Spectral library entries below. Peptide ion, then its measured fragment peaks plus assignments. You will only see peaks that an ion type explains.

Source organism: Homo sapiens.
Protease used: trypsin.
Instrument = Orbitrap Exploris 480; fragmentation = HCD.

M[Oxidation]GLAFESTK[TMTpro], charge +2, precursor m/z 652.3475
120.0805: 18 [immonium F];
141.0655: 8 [b2-CH4SO];
177.0688: 11 [a2];
185.1280: 2 [int LA];
191.1174: 7 [int AF-CO];
205.0636: 66 [b2];
219.1123: 6 [int AF];
242.1493: 6 [int GLA];
249.1227: 5 [int FE-CO];
254.1493: 28 [b3-CH4SO];
277.1176: 6 [int FE];
290.1526: 28 [a3];
300.1368: 6 [b3-H2O];
305.2138: 7 [whole tag];
318.1475: 100 [b3];
325.1864: 8 [b4-CH4SO];
348.1544: 2 [int AFE];
361.1899: 3 [a4];
389.1844: 18 [b4];
451.3188: 36 [y1];
472.2543: 6 [b5-CH4SO];
534.3550: 2 [y2-H2O];
552.3664: 33 [y2];
601.2970: 3 [b6-CH4SO];
621.3879: 4 [y3-H2O];
639.3981: 74 [y3];
750.4297: 15 [y4-H2O];
768.4404: 59 [y4];
897.4979: 4 [y5-H2O];
915.5079: 52 [y5];
968.5347: 3 [y6-H2O];
986.5453: 37 [y6]
Conf.: 99%

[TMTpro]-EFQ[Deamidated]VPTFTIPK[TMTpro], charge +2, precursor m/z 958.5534
120.0806: 18 [immonium F];
171.1125: 3 [int PT-CO];
181.0967: 3 [int PT-H2O];
199.1074: 4 [int PT];
305.2140: 12 [whole tag];
406.2617: 3 [a1];
434.2562: 18 [b1];
447.2224: 4 [int PTFT];
451.3191: 19 [y1];
548.3718: 100 [y2];
553.3286: 2 [a2];
581.3243: 9 [b2];
661.4553: 9 [y3];
682.3712: 9 [a3];
710.3668: 65 [b3];
762.5057: 5 [y4];
781.4399: 14 [a4];
809.4350: 69 [b4];
909.5684: 3 [y5];
989.5251: 2 [b6-H2O];
1007.5358: 5 [b6];
1107.6721: 16 [y7];
1126.6091: 2 [a7];
1136.5885: 2 [b7-H2O];
1154.6047: 5 [b7];
1237.6421: 7 [b8-H2O];
1255.6521: 8 [b8];
1350.7274: 5 [b9-H2O];
1368.7329: 5 [b9]
Conf.: 99%

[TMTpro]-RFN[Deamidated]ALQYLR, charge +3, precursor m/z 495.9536
112.0866: 4 [immonium R-NH3];
120.0805: 18 [immonium F];
136.0753: 14 [immonium Y];
157.1332: 4 [int AL-CO];
158.0922: 6 [y1-NH3];
175.1185: 26 [y1];
185.1286: 3 [int AL];
231.1607: 8 [b1^2+];
249.1589: 2 [int YL-CO];
271.1762: 6 [y2-NH3];
277.1545: 2 [int YL];
288.2020: 3 [y2];
305.2140: 5 [whole tag];
313.1858: 10 [int ALQ];
362.2082: 85 [b3^2+];
397.7268: 5 [b4^2+];
434.2387: 7 [y3-NH3];
476.2483: 4 [int ALQY];
518.2977: 7 [b6^2+];
579.3223: 5 [y4];
599.8295: 6 [b7^2+];
692.4072: 7 [y5];
763.4441: 100 [y6];
777.4214: 4 [b4-NH3];
878.4709: 9 [y7];
1025.5397: 5 [y8]
Conf.: 99%

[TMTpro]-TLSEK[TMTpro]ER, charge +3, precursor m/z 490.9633
112.0867: 10 [immonium R-NH3];
158.0920: 13 [y1-NH3];
175.1186: 100 [y1];
305.2138: 19 [whole tag];
368.7343: 12 [y3^2+];
406.2612: 26 [b1];
484.9588: 8 [precursor-H2O^3+];
519.3453: 18 [b2];
533.3141: 6 [y6^2+];
584.3652: 18 [b5^2+];
588.3662: 8 [b3-H2O];
606.3772: 17 [b3];
719.4368: 6 [y3-NH3];
735.4199: 15 [b4];
952.5356: 11 [y5];
1065.6245: 10 [y6]
Conf.: 99%

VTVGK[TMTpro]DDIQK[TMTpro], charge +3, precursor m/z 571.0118
157.0969: 8 [int VG];
173.1282: 85 [a2];
183.1125: 42 [b2-H2O];
201.1230: 62 [b2];
231.0603: 6 [int DD];
258.1444: 6 [int TVG];
281.6789: 11 [y2-NH3^2+];
282.1808: 15 [b3-H2O];
305.2141: 29 [whole tag];
451.3192: 96 [y1];
452.7746: 7 [b6^2+];
490.3302: 25 [int GK[TMTpro]];
561.3708: 12 [y2-H2O];
562.3508: 50 [y2-NH3];
579.3775: 100 [y2];
589.3974: 15 [int VGK[TMTpro]];
605.3563: 33 [int GK[TMTpro]D];
663.3613: 11 [int K[TMTpro]DD];
690.4453: 7 [int TVGK[TMTpro]];
692.4615: 31 [y3];
697.4172: 4 [y7-H2O^2+];
697.9097: 5 [y7-NH3^2+];
704.4246: 14 [int VGK[TMTpro]D];
706.4227: 44 [y7^2+];
720.3836: 86 [int GK[TMTpro]DD];
755.9563: 13 [y8^2+];
807.4883: 18 [y4];
904.5466: 5 [b6];
922.5146: 15 [y5];
1019.5697: 8 [b7]
Conf.: 99%